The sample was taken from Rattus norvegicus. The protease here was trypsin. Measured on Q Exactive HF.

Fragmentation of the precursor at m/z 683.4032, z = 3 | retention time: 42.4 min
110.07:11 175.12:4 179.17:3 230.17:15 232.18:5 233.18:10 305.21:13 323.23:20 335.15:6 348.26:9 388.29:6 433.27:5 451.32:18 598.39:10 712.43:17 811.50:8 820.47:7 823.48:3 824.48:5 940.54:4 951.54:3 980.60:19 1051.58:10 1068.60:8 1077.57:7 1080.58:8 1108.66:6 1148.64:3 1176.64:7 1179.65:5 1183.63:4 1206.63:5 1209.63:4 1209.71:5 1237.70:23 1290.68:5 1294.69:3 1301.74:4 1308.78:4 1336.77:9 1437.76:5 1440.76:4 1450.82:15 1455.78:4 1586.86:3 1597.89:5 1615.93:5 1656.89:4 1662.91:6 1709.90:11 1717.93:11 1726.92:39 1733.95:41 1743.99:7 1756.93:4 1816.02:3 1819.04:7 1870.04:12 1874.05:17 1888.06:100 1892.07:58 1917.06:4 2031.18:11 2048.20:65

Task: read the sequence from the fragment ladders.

The 3+ precursor ion, m/z 683.4032, has neutral mass 2047.188 Da.

y ladder, starting at 19.018 for water plus a proton, read from the C-terminus:
y1 451.32: +432.30 = K(+304.21)
y2 598.39: +147.07 = F
y3 712.43: +114.04 = N
y4 811.50: +99.07 = V
y5 940.54: +129.04 = E
y6 1068.60: +128.06 = Q
y7 1183.63: +115.03 = D
y8 1615.93: +432.30 = K(+304.21)
MH+ - last y ion: 432.27 = Q with the terminal +304.21

In the b series, reading runs from the N-terminus and begins at a proton (1.007):
b1 433.27: +432.26 = Q with the terminal +304.21
b3 980.60: +547.33 = possibly D + K(+304.21)
b4 1108.66: +128.06 = Q
b5 1237.70: +129.04 = E
b6 1336.77: +99.07 = V
b7 1450.82: +114.05 = N
b8 1597.89: +147.07 = F
From the last b ion to the whole peptide (MH+ - H2O): 432.29 = K(+304.21)

The spectrum matches (+304.21)-QK(+304.21)DQEVNFK(+304.21), whose calculated mass is 2047.188 Da.

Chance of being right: 99%
Ion assignments: 451.32 y1+ +K(+304.21); 598.39 y2+ +F; 712.43 y3+ +N; 811.50 y4+ +V; 940.54 y5+ +E; 1068.60 y6+ +Q; 1183.63 y7+ +D; 1615.93 y8+ +K(+304.21); 433.27 b1+ +(+304.21)-Q; 980.60 b3+ +K(+304.21)D; 1108.66 b4+ +Q; 1237.70 b5+ +E; 1336.77 b6+ +V; 1450.82 b7+ +N; 1597.89 b8+ +F; 1051.58 y6-NH3+; 1209.71 a5+; 1308.78 a6+; 2048.20 precursor+; 305.21 tag ion